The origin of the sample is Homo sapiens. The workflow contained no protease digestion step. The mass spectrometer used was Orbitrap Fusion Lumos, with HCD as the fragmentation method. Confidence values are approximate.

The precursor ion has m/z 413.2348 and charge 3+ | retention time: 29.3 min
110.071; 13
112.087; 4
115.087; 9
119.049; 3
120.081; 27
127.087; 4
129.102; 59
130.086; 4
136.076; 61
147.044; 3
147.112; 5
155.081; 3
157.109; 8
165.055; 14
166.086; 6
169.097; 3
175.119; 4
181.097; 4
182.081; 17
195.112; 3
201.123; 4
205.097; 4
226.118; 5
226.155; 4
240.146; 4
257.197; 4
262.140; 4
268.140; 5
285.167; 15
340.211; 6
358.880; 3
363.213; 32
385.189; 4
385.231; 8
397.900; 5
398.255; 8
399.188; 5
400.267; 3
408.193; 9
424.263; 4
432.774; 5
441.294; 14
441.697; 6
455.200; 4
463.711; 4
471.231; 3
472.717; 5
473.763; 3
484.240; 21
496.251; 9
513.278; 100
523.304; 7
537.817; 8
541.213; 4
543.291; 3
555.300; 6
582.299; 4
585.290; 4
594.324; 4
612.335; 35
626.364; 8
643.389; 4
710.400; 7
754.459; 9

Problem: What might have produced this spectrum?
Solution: RQLDIKKSSY (secure, 99%)

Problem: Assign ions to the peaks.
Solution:
112.087	R-17 immonium
136.076	Y immonium
182.081	y1
257.197	int KK
268.140	b2-17
285.167	b2
363.213	y6(2+)
398.255	b3
432.774	b7-18(2+)
484.240	y4
496.251	b4-17
513.278	b4
594.324	y5-18
612.335	y5
626.364	b5
754.459	b6

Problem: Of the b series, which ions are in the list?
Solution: b2, b3, b4, b5 and b6.

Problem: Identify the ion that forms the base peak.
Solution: m/z 513.278 is assigned as b4, that is, the first 4 residues (RQLD), charge 1+.

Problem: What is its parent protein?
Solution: Eukaryotic translation initiation factor 2D (EIF2D, P41214), residues 305 to 314.

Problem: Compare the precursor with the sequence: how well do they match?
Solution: That is an error of -0.1 ppm, since the calculated m/z is 413.2348.